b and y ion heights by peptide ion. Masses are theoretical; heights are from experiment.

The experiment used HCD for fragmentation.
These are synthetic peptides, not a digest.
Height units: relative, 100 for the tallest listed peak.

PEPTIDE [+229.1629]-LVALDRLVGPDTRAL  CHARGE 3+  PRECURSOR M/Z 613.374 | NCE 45
132.102 = 9 (y1)
203.139 = 6 (y2)
336.687 = 2 (y6 2+)
343.254 = 34 (b1)
359.240 = 6 (y3)
442.323 = 29 (b2)
449.290 = 16 (b6 2+)
460.288 = 100 (y4)
505.832 = 3 (b7 2+)
513.360 = 37 (b3)
549.325 = 5 (y10 2+)
555.366 = 2 (b8 2+)
575.315 = 4 (y5)
583.877 = 9 (b9 2+)
626.444 = 13 (b4)
632.403 = 1 (b10 2+)
672.367 = 4 (y6)
689.916 = 21 (b11 2+)
729.389 = 15 (y7)
741.471 = 14 (b5)
748.433 = 2 (y14 2+)
828.457 = 7 (y8)
941.541 = 5 (y9)

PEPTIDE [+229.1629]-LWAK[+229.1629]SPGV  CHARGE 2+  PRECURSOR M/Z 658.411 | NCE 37
118.086 = 2 (y1)
272.160 = 23 (y3)
343.254 = 100 (b1)
359.193 = 6 (y4)
479.318 = 48 (b4 2+)
522.834 = 71 (b5 2+)
529.334 = 41 (b2)
571.360 = 2 (b6 2+)
599.871 = 18 (b7 2+)
600.371 = 48 (b3)
716.450 = 25 (y5)
787.488 = 31 (y6)
957.629 = 8 (b4)
973.567 = 45 (y7)
1044.661 = 5 (b5)

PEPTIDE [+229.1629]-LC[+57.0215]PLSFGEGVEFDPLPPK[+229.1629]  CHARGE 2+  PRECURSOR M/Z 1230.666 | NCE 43
343.254 = 40 (b1)
376.276 = 100 (y1)
473.328 = 62 (y2)
503.285 = 50 (b2)
570.381 = 81 (y3)
600.338 = 6 (b3)
683.465 = 2 (y4)
713.422 = 19 (b4)
780.518 = 3 (y5)
800.454 = 20 (b5)
947.522 = 6 (b6)
1004.544 = 7 (b7)
1133.586 = 6 (b8)
1190.608 = 10 (b9)
1289.676 = 3 (b10)
1418.719 = 2 (b11)

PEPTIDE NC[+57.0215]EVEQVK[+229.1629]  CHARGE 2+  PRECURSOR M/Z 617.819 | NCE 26
275.081 = 55 (b2)
376.276 = 74 (y1)
404.123 = 63 (b3)
475.344 = 49 (y2)
503.192 = 45 (b4)
603.403 = 49 (y3)
632.234 = 22 (b5)
732.445 = 100 (y4)
760.293 = 8 (b6)
831.514 = 56 (y5)
859.361 = 8 (b7)
960.556 = 38 (y6)

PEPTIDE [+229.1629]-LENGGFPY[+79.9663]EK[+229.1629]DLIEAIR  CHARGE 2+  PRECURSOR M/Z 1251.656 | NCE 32
175.119 = 52 (y1)
288.203 = 8 (y2)
343.254 = 40 (b1)
359.240 = 51 (y3)
472.297 = 46 (b2)
488.283 = 23 (y4)
586.340 = 29 (b3)
601.367 = 23 (y5)
643.361 = 15 (b4)
700.383 = 27 (b5)
714.451 = 100 (y6)
828.434 = 16 (y11 2+)
829.478 = 15 (y7)
847.451 = 80 (b6)
894.934 = 6 (b11 2+)
901.968 = 5 (y12 2+)
958.990 = 9 (y14 2+)
1008.018 = 6 (b13 2+)
1016.011 = 16 (y15 2+)
1072.540 = 10 (b14 2+)
1080.532 = 5 (y16 2+)
1108.058 = 11 (b15 2+)
1164.600 = 17 (b16 2+)
1186.736 = 17 (y8)
1655.861 = 40 (y11)
1673.834 = 7 (b10)
1788.861 = 22 (b11)
1859.951 = 8 (y13)
1916.972 = 6 (y14)

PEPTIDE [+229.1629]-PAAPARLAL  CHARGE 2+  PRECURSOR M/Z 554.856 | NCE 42
132.102 = 9 (y1)
203.139 = 10 (y2)
327.223 = 2 (b1)
397.248 = 34 (b6 2+)
398.260 = 35 (b2)
453.790 = 5 (b7 2+)
469.297 = 100 (b3)
472.324 = 4 (y4)
489.308 = 3 (b8 2+)
543.361 = 1 (y5)
566.350 = 3 (b4)
637.387 = 15 (b5)
640.414 = 19 (y6)
711.451 = 9 (y7)
782.488 = 11 (y8)
793.488 = 2 (b6)

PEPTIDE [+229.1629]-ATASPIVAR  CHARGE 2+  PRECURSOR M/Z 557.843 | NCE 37
175.119 = 66 (y1)
246.156 = 6 (y2)
301.207 = 21 (b1)
345.224 = 4 (y3)
402.255 = 15 (b2)
458.309 = 2 (y4)
473.292 = 21 (b3)
555.361 = 19 (y5)
560.324 = 100 (b4)
642.393 = 12 (y6)
657.377 = 4 (b5)
713.430 = 20 (y7)
770.461 = 93 (b6)
814.478 = 43 (y8)
869.529 = 29 (b7)
940.567 = 22 (b8)

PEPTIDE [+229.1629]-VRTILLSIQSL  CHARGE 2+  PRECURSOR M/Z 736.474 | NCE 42
132.102 = 30 (y1)
219.134 = 22 (y2)
329.239 = 6 (b1)
347.193 = 3 (y3)
406.781 = 31 (b5 2+)
463.323 = 43 (b6 2+)
485.340 = 8 (b2)
506.839 = 100 (b7 2+)
563.381 = 19 (b8 2+)
586.387 = 5 (b3)
627.411 = 22 (b9 2+)
670.927 = 2 (b10 2+)
699.471 = 10 (b4)
812.556 = 28 (b5)
925.640 = 19 (b6)
1012.672 = 62 (b7)
1125.756 = 12 (b8)
1253.814 = 5 (b9)

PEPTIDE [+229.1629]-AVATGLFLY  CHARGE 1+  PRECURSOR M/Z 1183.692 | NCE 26
301.207 = 8 (b1)
400.276 = 21 (b2)
471.313 = 25 (b3)
572.361 = 24 (b4)
629.382 = 25 (b5)
713.387 = 1 (y6)
742.466 = 75 (b6)
784.424 = 1 (y7)
883.492 = 2 (y8)
889.534 = 100 (b7)
1002.619 = 98 (b8)